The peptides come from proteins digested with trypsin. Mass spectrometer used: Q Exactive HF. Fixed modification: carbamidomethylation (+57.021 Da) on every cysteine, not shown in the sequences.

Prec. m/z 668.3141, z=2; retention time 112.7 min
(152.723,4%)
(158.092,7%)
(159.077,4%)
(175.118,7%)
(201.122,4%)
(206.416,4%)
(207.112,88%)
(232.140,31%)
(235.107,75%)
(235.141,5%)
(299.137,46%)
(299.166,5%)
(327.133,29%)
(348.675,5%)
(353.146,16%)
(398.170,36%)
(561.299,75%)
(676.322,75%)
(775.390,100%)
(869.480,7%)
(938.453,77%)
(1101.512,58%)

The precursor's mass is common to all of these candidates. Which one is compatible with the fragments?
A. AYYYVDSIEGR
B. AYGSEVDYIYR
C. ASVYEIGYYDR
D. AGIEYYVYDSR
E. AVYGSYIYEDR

AYYYVDSIEGR (A).

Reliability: 0.99
Interpreted peaks: 158.09 y1-NH3; 175.12 y1; 201.12 int. SI; 207.11 a2; 232.14 y2; 235.11 b2; 299.14 int. YY-CO; 327.13 int. YY; 398.17 b3; 561.30 y5; 676.32 y6; 775.39 y7; 938.45 y8; 1101.51 y9